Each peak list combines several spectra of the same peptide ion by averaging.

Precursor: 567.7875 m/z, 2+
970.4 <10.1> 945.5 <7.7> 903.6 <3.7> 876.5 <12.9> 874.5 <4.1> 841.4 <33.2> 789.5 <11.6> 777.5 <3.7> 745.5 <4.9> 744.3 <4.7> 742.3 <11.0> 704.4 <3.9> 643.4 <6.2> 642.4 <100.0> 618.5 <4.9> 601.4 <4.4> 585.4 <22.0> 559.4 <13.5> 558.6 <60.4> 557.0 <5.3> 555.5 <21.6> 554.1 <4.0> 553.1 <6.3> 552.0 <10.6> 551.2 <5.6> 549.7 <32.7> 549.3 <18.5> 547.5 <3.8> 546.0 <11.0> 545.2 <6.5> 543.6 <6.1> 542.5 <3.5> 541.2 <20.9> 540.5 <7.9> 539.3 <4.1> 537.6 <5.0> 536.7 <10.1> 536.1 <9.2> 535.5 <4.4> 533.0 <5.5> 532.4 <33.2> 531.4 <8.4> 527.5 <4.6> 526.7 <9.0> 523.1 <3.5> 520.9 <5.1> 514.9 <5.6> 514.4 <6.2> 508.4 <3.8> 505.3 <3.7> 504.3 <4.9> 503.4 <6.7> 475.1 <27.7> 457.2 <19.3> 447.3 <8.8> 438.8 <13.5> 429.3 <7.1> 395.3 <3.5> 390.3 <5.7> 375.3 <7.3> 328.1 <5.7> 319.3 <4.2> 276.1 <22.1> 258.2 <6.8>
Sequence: EESFGPLVEK [0.99]
Mods: none | Organism: Schizosaccharomyces pombe | Order taken from the database: P6-L7, E9-K10
Explained peaks:
- 276.1: y2
- 375.3: y3
- 585.4: y5
- 642.4: y6
- 789.5: y7
- 395.3: y7^2+
- 876.5: y8
- 438.8: y8^2+
- 258.2: y2-H2O
- 328.1: b3-H2O
- 475.1: b4-H2O
- 742.3: b7-H2O
- 841.4: b8-H2O
- 970.4: b9-H2O
- 558.6: precursor-H2O^2+
- 643.4: y6 13C

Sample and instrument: Sampled organism(s): Schizosaccharomyces pombe. Fragmentation technique: CID. Fragments were measured at unit resolution, so match them within 0.5 m/z.